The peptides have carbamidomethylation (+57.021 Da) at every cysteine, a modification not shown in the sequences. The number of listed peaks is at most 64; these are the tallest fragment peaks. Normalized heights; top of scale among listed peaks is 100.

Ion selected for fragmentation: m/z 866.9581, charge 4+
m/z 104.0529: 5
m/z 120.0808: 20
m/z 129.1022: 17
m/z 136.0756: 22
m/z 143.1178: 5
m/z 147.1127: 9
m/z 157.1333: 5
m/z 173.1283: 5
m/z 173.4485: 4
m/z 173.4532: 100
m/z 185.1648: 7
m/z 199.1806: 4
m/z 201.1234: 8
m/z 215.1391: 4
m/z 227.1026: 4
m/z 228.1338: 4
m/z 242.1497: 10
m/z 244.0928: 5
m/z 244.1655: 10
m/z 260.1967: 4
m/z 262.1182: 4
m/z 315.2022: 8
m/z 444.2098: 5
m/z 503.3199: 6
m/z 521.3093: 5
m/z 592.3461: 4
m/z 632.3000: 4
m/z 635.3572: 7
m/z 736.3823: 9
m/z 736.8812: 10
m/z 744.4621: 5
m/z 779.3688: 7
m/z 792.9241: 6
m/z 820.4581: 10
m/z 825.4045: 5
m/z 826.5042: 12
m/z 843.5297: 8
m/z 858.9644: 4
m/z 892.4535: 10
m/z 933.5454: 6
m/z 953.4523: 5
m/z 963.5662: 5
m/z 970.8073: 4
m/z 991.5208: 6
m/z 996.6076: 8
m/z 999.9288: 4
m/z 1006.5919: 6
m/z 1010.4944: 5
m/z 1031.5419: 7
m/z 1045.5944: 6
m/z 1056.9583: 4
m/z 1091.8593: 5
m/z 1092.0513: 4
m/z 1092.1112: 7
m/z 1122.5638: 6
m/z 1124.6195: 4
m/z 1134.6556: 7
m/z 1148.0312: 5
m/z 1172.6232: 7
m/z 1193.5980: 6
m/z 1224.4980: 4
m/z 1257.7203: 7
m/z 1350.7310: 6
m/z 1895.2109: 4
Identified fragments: y1 (147.11); y5 (632.30); y6 (779.37); y7 (892.45); y8 (991.52); y9 (1122.56); y10 (1193.60); b12(2+) (635.36); b20(2+) (1031.54); y1-H2O (129.10); b15-H2O(2+) (792.92); M immonium (104.05); F immonium (120.08)
Candidate: KEGDKIEILSGVFEGLSTGTPIAMVIFNENQK - 0.90
Modifications: none; Elemental formula: C154H250N38O50S; Calculated mass: 3463.7909 Da; Error: +3.6 ppm; Matched intensity: 21%; Bonds covered: 9 of 31; From protein: Chorismate synthase (aroC, A0AA86E0H7)

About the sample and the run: The study's record names Sulfurospirillum multivorans and Sulfurospirillum cavolei NBRC 109482. Sample details: material: cells; extract: crude extract, short SDS gel cleanup. The proteins underwent trypsin digestion. MS instrument: Orbitrap Fusion | fragmentation: HCD.